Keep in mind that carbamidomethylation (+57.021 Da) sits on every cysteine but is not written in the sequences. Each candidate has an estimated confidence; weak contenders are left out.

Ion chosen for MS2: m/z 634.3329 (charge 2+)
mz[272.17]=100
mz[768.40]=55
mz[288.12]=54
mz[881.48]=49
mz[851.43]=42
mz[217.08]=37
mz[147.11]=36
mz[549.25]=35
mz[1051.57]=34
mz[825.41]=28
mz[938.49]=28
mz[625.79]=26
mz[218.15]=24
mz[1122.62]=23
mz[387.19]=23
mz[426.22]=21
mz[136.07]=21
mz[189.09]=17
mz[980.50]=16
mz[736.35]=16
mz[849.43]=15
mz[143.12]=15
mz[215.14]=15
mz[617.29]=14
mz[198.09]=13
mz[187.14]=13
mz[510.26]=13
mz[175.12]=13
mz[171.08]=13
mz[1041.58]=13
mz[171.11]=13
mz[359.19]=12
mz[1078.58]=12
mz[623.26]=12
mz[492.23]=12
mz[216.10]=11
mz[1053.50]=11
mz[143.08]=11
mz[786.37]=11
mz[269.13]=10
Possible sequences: {"SEAVLGLNPDPR": "99%"}
Modified residues: none
Molecular formula: C54H90N16O19
Theoretical neutral mass: 1266.6568 Da
Backbone bonds with an ion: 7 of 11
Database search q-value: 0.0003
Source protein: Scavenger receptor class B member 1 (SCARB1, Q60417)
Protein's organism: Cricetulus griseus
Specificity: one end was not made by the enzyme
Ion assignments: 143.12: internal AV-28, 171.11: internal AV, 175.12: y_1, 189.09: a_2, 217.08: b_2, 272.17: y_2, 288.12: b_3, 359.19: a_4, 387.19: b_4, 768.40: y_7, 881.48: b_9

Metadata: Organism of origin: Cricetulus griseus. Proteins were proteolysed with trypsin. These are HCD spectra acquired on Orbitrap Eclipse.